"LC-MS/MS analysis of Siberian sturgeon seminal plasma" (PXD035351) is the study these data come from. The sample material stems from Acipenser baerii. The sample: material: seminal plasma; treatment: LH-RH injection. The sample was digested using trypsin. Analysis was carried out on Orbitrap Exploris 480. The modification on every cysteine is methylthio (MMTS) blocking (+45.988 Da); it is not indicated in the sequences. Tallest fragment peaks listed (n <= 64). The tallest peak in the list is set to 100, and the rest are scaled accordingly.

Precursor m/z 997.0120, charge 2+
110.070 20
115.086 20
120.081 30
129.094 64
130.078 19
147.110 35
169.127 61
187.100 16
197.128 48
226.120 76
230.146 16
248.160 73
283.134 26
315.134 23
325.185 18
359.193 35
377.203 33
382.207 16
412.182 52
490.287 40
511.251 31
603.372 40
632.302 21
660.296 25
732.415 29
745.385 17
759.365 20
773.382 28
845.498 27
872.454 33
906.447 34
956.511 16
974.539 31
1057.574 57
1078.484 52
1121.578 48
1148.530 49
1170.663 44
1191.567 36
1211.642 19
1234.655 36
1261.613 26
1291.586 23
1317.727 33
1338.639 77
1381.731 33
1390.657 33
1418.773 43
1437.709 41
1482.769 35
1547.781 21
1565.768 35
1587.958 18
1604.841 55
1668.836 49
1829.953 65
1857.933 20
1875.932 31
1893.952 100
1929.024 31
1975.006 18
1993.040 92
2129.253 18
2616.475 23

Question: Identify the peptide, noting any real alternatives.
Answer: VPQGETFIM(ox)ELELLETK [99%]

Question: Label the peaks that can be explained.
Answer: y16 (1893.952) | internal PQ (226.120) | y2 (248.160) | y16-CH4SO (1829.953) | y9-CH4SO (1057.574) | y14-CH4SO (1604.841) | internal PQGE (412.182) | y14 (1668.836) | b10 (1148.530) | y9 (1121.578) | b2 (197.128) | y10-CH4SO (1170.663) | y12-CH4SO (1418.773) | y5 (603.372) | y4 (490.287) | y10 (1234.655) | y12 (1482.769) | y3-H2O (359.193) | y1 (147.110) | y3 (377.203) | b8 (872.454) | y11 (1381.731) | b12 (1390.657) | y11-CH4SO (1317.727) | y16-H2O (1875.932) | y8 (974.539) | b5 (511.251) | imm. F (120.081) | y6 (732.415) | y7 (845.498) | b11 (1261.613) | internal PQGETF (660.296) | b7 (759.365) | b3 (325.185) | y2-H2O (230.146) | b4 (382.207)

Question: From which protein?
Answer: Alpha-2-HS-glycoprotein-like (AHSG, A0AAD8D2Z1, Acipenser oxyrinchus), residues 71 to 87.

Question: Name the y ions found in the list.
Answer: y1, y2, y3, y4, y5, y6, y7, y8, y9, y10, y11, y12, y14 and y16.

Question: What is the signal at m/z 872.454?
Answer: Ion: b8. m/z: 872.454. Corresponds to the first 8 residues (VPQGETFI), charge 1+.